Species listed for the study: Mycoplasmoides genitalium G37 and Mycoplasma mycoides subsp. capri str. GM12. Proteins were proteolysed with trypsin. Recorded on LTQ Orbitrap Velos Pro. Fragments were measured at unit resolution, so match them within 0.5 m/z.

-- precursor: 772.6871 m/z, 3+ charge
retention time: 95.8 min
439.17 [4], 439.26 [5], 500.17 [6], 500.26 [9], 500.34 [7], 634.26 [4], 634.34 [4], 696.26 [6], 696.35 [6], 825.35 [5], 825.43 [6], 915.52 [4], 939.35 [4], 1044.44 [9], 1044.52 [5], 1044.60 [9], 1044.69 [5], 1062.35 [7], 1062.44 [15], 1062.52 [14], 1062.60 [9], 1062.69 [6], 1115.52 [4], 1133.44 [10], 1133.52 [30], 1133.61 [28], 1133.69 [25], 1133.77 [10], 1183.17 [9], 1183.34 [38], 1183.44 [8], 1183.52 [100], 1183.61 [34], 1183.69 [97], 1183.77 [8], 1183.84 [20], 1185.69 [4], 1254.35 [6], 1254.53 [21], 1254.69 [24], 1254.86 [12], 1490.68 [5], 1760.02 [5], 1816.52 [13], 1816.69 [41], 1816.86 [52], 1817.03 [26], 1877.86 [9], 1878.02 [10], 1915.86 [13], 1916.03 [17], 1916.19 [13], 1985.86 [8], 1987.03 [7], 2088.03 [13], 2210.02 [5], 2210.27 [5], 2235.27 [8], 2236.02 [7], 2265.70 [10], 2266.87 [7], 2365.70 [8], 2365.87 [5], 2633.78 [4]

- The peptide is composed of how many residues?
  The peptide is 21 residues long.

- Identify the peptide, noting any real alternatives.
  DITAVGDEGGFAPNFEWAYEK (99%)

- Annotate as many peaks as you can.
  m/z 439.26: y3
m/z 500.26: b5
m/z 696.35: y5
m/z 825.43: y6
m/z 915.52: b10
m/z 939.35: b18^2
m/z 1044.44: y19^2 or b11-H2O
m/z 1062.44: b11
m/z 1115.52: b12-H2O
m/z 1133.52: b12
m/z 1183.52: y9
m/z 1254.69: y10
m/z 1760.02: y15
m/z 1816.86: y16
m/z 1878.02: b18
m/z 1916.03: y17
m/z 2088.03: y19

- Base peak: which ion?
  m/z: 1183.52 | Ion: y9 | Description: the last 9 residues (PNFEWAYEK), charge 1+

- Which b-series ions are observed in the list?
  b5, b10, b11, b12 and b18.